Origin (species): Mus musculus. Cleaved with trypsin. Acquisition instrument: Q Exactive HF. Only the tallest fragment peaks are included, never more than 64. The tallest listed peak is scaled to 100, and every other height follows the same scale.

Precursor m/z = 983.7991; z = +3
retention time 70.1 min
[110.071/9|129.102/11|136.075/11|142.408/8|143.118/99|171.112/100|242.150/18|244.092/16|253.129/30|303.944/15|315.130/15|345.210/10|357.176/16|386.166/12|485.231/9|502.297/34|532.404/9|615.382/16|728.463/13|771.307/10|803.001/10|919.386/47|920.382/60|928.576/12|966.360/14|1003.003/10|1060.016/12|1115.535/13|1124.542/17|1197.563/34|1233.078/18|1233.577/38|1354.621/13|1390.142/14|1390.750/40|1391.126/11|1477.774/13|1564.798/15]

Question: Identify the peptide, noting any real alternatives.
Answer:
1) AVADQAM[+15.9949]QDNSTHSSPDSYSLLLNQLK: 99%

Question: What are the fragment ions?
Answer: {"immonium H": 110.071, "y1-18": 129.102, "immonium Y": 136.075, "a2": 143.118, "b2": 171.112, "b3": 242.150, "int. DQ": 244.092, "int. ADQ": 315.130, "b4": 357.176, "int. ADQA": 386.166, "b5": 485.231, "y4": 502.297, "y5": 615.382, "y6": 728.463, "y8": 928.576, "y19^2": 1060.016, "y20-17^2": 1115.535, "y21^2": 1197.563, "y22^2": 1233.078, "y22^2 13C": 1233.577, "y24^2": 1354.621, "y25^2": 1390.142, "y12": 1390.750, "y13": 1477.774}

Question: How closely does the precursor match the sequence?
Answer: theoretical_mz=983.8013; error=-2.3 ppm.

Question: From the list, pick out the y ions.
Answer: y4, y5, y6, y8, y12, y13, y19, y21, y22, y24 and y25.

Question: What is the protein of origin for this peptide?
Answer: Unconventional myosin-Vb (Myo5b, P21271), residues 1218 to 1244.